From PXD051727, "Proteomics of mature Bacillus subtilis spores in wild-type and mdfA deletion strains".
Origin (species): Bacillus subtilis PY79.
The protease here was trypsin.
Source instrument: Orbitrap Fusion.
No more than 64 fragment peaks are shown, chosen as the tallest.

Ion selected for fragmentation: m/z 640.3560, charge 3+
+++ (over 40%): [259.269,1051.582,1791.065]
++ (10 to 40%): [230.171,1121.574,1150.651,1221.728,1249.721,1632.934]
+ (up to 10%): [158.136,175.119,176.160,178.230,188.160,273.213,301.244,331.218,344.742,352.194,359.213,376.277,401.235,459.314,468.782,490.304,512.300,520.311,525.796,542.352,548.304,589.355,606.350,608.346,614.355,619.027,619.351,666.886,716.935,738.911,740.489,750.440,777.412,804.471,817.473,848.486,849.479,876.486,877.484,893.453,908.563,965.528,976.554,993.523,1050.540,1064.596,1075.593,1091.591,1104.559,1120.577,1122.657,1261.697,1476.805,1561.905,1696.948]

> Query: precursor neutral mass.
Neutral mass = 3 × (m/z − 1.00728) = 1918.046 Da.

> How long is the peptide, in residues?
Peptide length = 10 residues.

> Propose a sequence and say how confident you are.
[+229.1629]-EK[+229.1629]GYDVVM[+15.9949]M[+15.9949]K[+229.1629] - high

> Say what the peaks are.
230.171 tag ion, 331.218 a1, 359.213 b1, 376.277 y1, 459.314 y2-64, 468.782 b4^2, 606.350 y3-64, 619.027 p-64^3, 1051.582 b5, 1122.657 a6, 1150.651 b6, 1221.728 a7, 1249.721 b7

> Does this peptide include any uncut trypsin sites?
missed=1; after K2.